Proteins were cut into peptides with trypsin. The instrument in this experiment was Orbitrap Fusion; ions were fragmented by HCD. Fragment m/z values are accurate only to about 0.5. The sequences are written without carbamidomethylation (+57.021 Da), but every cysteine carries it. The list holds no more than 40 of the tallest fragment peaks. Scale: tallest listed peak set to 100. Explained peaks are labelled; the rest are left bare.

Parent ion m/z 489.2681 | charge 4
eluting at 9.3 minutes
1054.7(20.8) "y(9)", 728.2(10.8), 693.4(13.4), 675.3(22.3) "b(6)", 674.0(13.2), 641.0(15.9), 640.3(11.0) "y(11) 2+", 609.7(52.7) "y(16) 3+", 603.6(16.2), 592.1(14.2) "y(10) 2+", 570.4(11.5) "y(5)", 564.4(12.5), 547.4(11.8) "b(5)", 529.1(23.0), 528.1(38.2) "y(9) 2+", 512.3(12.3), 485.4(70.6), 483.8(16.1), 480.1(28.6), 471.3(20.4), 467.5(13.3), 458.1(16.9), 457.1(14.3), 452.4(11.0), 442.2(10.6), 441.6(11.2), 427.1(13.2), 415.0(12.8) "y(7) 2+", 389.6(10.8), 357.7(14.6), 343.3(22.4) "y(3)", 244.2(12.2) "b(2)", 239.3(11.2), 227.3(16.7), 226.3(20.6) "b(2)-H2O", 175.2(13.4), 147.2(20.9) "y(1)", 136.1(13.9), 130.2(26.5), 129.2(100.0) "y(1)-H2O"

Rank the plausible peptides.
KDDSTKPKPEEEVKPVK, very strong, 99%

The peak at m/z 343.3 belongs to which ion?
The m/z 343.3 peak is y(3), meaning the last 3 residues (PVK), charge 1+.

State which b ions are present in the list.
b2, b5 and b6.

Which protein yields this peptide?
BRO1 domain-containing protein BROX (BROX, Q5VW32), residues 380 to 396.